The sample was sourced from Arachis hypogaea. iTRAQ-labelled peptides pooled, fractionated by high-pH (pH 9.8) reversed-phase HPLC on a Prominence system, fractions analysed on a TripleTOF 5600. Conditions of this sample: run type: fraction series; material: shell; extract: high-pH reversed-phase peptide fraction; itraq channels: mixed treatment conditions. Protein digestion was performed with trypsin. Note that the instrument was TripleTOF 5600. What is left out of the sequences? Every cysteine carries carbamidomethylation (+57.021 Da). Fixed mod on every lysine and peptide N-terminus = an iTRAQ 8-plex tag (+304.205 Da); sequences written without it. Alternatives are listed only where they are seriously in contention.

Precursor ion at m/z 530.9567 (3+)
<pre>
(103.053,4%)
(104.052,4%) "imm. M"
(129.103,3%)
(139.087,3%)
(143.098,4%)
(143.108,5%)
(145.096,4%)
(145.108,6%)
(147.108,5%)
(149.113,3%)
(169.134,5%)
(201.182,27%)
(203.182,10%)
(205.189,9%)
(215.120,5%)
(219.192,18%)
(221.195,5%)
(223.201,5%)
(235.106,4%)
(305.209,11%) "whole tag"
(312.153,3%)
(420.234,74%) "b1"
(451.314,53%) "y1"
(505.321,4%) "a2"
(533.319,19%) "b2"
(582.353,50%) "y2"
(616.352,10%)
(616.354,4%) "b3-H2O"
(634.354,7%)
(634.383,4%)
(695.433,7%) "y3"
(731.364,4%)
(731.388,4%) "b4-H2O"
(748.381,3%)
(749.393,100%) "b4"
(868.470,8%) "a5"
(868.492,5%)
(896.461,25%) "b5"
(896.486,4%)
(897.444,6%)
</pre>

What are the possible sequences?
1. DLTDFLMK - 99%

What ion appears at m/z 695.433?
The peak at m/z 695.433 is assigned to y3, which represents the last 3 residues (LMK), charge 1+.

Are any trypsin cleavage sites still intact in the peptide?
None present.

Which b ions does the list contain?
b1, b2, b4 and b5.